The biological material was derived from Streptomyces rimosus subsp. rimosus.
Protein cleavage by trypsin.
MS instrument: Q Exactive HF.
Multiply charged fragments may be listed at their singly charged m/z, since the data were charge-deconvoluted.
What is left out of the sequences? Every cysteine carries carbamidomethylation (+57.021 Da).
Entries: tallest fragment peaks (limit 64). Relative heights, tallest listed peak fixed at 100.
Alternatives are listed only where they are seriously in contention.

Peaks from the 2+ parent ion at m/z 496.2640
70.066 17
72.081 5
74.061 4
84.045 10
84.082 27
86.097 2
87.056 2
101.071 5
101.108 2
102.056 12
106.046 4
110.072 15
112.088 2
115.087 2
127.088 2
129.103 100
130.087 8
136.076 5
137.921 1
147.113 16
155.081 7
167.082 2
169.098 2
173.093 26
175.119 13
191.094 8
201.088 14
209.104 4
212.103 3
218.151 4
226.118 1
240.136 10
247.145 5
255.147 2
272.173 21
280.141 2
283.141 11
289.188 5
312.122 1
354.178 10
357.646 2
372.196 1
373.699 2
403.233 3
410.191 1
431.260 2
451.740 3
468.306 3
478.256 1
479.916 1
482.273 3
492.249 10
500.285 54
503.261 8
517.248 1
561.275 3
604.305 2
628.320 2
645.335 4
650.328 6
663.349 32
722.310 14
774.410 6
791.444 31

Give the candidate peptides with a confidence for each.
#1 AEKYPNAAK (high, 99%)

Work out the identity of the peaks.
  129.103 y1-H2O
  500.285 y5
  663.349 y6
  791.444 y7
  84.082 immonium K-NH3
  173.093 a2
  70.066 immonium P
  147.113 y1
  201.088 b2
  102.056 immonium E
  283.141 int. PNA
  354.178 int. PNAA
  492.249 b4
  84.045 immonium E-H2O
  130.087 y1-NH3
  503.261 int. KYPN
  774.410 y7-NH3
  136.076 immonium Y
  289.188 y3
  218.151 y2
  451.740 y8-H2O^2+
  403.233 y4
  87.056 immonium N
  101.108 immonium K